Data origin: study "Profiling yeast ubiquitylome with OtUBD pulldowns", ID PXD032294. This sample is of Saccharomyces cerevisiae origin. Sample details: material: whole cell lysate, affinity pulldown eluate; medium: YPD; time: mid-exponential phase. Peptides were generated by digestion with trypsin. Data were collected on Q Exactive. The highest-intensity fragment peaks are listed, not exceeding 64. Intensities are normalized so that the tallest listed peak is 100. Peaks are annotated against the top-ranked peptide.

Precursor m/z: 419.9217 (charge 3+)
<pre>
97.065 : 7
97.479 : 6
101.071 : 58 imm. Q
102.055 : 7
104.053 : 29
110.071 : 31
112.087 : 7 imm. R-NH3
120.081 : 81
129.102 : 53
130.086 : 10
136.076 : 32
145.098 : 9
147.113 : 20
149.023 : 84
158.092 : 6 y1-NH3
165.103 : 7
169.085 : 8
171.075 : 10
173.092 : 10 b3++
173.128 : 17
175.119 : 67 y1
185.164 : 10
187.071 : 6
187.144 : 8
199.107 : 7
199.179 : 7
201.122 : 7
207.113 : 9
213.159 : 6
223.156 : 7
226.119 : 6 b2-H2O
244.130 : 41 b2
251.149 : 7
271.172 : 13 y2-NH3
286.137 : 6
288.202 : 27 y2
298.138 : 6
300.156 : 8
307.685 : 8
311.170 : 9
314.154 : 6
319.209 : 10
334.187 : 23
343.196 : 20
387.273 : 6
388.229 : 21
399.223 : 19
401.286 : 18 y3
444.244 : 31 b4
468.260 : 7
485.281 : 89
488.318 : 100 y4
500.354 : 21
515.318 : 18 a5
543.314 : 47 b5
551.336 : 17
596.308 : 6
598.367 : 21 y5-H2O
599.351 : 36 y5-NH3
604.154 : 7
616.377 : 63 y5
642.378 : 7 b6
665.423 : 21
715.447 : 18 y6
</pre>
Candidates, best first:
1. KDTVVVQSLIR (prob. 99%)
Modified residues: none; Elemental formula: C55H100N16O17; Matched intensity: 43%; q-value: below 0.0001; Source protein: Myosin-2 (MYO2, P19524); Residues: 905-915